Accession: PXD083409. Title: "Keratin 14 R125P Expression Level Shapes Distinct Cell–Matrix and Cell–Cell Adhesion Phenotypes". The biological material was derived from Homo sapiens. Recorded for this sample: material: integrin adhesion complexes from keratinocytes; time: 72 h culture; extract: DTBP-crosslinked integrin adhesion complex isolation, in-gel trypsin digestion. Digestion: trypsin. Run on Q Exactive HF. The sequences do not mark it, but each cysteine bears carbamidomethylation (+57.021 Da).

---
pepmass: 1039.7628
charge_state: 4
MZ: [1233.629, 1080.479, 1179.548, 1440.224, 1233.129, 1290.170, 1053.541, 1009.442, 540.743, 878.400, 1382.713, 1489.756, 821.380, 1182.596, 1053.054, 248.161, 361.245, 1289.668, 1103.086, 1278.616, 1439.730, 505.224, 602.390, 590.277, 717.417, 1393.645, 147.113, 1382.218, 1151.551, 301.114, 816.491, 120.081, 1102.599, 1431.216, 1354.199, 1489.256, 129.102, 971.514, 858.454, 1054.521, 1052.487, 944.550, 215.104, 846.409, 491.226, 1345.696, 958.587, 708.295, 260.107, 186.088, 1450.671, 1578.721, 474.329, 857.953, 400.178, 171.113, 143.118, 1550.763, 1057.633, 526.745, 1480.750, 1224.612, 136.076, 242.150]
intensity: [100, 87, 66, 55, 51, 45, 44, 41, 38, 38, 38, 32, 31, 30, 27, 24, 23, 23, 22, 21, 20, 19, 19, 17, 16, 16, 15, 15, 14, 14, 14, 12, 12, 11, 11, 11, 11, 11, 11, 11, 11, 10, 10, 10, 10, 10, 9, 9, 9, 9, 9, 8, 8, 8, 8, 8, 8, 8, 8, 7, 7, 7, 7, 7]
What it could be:
  DASRDYIGMAVVDGQLTCVYNLGDREAELQVDQILTK (99%)
Modified residues: only the fixed ones | Formula: C177H287N49O62S2 | Calculated mass: 4155.0253 Da | Precursor error: -0.8 ppm | Backbone bonds with an ion: 24 of 36 | Protein match: Laminin subunit alpha-3 (LAMA3, Q16787) | Location: 2443-2479 | Organism: Homo sapiens
Ion assignments:
- 129.102: y_1-H2O
- 136.076: Y immonium
- 143.118: int(IG-CO)
- 147.113: y_1
- 171.113: int(IG)
- 186.088: int(GQ)
- 215.104: int(VD)
- 242.150: int(QL)
- 248.161: y_2
- 260.107: int(CV)
- 301.114: int(DGQ)
- 361.245: y_3
- 474.329: y_4
- 505.224: b_9^2
- 540.743: b_10^2
- 590.277: b_11^2
- 602.390: y_5
- 708.295: b_6
- 717.417: y_6
- 816.491: y_7
- 821.380: b_7
- 846.409: b_16^2
- 857.953: y_15^2
- 858.454: y_15^2 M+1
- 878.400: b_8
- 944.550: y_8
- 971.514: y_17^2
- 1009.442: b_9
- 1052.487: a_10
- 1053.054: y_18^2
- 1057.633: y_9
- 1080.479: b_10
- 1151.551: a_11
- 1179.548: b_11
- 1182.596: y_20^2
- 1224.612: y_21-NH3^2
- 1233.129: y_21^2
- 1233.629: y_21^2 M+1
- 1278.616: b_12
- 1289.668: y_22^2
- 1290.170: y_22^2 M+1
- 1382.218: y_24^2
- 1382.713: y_24^2 M+1
- 1393.645: b_13
- 1431.216: y_25-NH3^2
- 1439.730: y_25^2
- 1440.224: y_25^2 M+1
- 1450.671: b_14
- 1480.750: y_26-NH3^2
- 1489.256: y_26^2
- 1489.756: y_26^2 M+1
- 1578.721: b_15